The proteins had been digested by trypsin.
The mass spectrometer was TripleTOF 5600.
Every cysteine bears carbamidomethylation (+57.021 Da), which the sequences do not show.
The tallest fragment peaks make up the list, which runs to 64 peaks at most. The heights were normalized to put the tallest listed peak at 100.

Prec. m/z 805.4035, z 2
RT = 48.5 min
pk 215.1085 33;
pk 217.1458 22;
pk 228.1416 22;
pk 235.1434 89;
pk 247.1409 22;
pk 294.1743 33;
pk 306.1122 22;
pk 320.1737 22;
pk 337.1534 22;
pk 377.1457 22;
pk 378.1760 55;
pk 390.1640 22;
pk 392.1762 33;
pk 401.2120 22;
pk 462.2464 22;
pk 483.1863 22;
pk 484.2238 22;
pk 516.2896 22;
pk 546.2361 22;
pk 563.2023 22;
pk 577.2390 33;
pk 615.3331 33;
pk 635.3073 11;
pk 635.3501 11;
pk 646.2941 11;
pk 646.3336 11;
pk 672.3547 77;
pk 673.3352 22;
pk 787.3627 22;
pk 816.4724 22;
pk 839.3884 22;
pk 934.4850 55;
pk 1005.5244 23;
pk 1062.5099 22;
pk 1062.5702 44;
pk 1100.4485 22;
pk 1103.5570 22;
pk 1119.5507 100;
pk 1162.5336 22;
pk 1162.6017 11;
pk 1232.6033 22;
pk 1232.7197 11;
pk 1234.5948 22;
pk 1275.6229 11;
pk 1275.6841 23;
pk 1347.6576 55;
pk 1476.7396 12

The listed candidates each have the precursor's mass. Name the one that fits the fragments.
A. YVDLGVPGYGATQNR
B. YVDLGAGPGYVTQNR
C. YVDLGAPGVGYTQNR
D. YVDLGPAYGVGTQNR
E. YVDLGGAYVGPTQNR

E, which is YVDLGGAYVGPTQNR. How many b and y ions match? 3 for A, 3 for B, 2 for C, 2 for D and 7 for E.

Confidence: 99%
Explained peaks:
y5: 615.33
y6: 672.35
y8: 934.49
y9: 1005.52
y11: 1119.55
y13: 1347.66
b3: 378.18
b8: 839.39
a2: 235.14